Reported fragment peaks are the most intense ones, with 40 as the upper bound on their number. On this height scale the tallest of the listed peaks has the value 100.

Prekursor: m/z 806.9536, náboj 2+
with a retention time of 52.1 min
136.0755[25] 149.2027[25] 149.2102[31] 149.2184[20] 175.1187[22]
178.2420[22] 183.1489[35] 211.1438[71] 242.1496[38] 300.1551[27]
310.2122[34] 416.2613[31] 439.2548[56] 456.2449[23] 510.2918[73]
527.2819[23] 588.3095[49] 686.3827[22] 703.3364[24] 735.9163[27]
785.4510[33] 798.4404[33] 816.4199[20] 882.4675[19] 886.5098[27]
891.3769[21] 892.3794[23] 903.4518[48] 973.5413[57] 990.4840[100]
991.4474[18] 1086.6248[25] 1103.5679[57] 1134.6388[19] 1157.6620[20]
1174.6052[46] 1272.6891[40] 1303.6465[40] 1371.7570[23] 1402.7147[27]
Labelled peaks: y1 +R at 175.1187, y4 +LAG at 416.2613, y6 +GD at 588.3095, y9 +GLK at 886.5098, y10 +S at 973.5413, y11 +L at 1086.6248, y12 +A at 1157.6620, y13 +D at 1272.6891, y14 +V at 1371.7570, y14(2+) at 686.3827, y15(2+) +V at 735.9163, b2 +(carb)-VV at 242.1496, b4 +VD at 456.2449, b5 +A at 527.2819, prec-17(2+) at 798.4404, int. DAL at 300.1551
Candidate peptides:
* (carb)-VVVDALSGLKGDLAGR (0.75)
Observed mass: 1611.893 Da

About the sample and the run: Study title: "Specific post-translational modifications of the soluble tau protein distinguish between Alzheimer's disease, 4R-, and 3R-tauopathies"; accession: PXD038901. Sample species: Homo sapiens. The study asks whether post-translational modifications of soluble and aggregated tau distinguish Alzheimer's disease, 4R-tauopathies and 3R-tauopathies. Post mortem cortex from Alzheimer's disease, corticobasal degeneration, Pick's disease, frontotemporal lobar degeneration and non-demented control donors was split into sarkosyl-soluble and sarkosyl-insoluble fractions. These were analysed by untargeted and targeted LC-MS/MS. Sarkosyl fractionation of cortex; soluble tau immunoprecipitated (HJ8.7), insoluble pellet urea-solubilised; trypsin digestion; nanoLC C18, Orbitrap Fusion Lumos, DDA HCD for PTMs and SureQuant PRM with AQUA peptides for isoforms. Proteins were digested with trypsin. MS instrument: Orbitrap Fusion Lumos | fragmentation: HCD.